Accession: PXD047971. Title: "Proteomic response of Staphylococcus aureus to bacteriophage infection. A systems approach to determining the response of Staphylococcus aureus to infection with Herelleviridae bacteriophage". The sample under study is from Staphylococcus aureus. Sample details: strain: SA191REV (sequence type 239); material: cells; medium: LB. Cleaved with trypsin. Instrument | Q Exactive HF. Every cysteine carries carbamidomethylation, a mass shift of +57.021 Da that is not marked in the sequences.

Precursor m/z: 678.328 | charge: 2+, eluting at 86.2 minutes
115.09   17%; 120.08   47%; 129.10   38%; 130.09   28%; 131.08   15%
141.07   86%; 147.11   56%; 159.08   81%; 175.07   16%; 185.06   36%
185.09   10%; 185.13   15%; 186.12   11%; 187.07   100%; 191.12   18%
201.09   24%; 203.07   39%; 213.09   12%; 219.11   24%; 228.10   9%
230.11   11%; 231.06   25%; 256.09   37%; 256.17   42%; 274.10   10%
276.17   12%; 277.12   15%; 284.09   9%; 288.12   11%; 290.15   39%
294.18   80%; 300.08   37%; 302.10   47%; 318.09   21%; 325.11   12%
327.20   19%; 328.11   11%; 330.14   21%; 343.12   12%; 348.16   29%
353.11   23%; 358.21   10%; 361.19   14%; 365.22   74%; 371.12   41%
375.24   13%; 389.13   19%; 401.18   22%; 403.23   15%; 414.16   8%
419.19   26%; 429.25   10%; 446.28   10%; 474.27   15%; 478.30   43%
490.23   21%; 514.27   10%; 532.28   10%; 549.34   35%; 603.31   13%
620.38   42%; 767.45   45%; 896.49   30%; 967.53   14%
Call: ADDSAEFAALAFK, 0.99
Matched intensity: 76%
Peak annotations:
115.09   17% "unknown"; 120.08   47% "imm(F)"; 129.10   38% "y1-H2O"; 130.09   28% "y1-NH3"; 131.08   15% "unknown"
141.07   86% "unknown"; 147.11   56% "y1"; 159.08   81% "a2"; 175.07   16% "int(DS-CO)"; 185.06   36% "int(DS-H2O)"
185.09   10% "unknown"; 185.13   15% "int(AL)"; 186.12   11% "unknown"; 187.07   100% "b2"; 191.12   18% "int(FA-CO)"
201.09   24% "int(AE)"; 203.07   39% "int(DS)"; 213.09   12% "unknown"; 219.11   24% "int(FA)"; 228.10   9% "unknown"
230.11   11% "unknown"; 231.06   25% "int(DD)"; 256.09   37% "unknown"; 256.17   42% "int(AAL)"; 274.10   10% "a3"
276.17   12% "y2-H2O"; 277.12   15% "int(EF)"; 284.09   9% "b3-H2O"; 288.12   11% "int(SAE)"; 290.15   39% "int(FAA)"
294.18   80% "y2"; 300.08   37% "int(DDS-H2O)"; 302.10   47% "b3"; 318.09   21% "int(DDS)"; 325.11   12% "unknown"
327.20   19% "int(AALA)"; 328.11   11% "unknown"; 330.14   21% "int(AEF-H2O)"; 343.12   12% "unknown"; 348.16   29% "int(AEF)"
353.11   23% "unknown"; 358.21   10% "unknown"; 361.19   14% "unknown"; 365.22   74% "y3"; 371.12   41% "b4-H2O"
375.24   13% "unknown"; 389.13   19% "b4"; 401.18   22% "unknown"; 403.23   15% "int(FAAL)"; 414.16   8% "unknown"
419.19   26% "int(AEFA)"; 429.25   10% "unknown"; 446.28   10% "unknown"; 474.27   15% "unknown"; 478.30   43% "y4"
490.23   21% "unknown"; 514.27   10% "unknown"; 532.28   10% "unknown"; 549.34   35% "y5"; 603.31   13% "unknown"
620.38   42% "y6"; 767.45   45% "y7"; 896.49   30% "y8"; 967.53   14% "y9"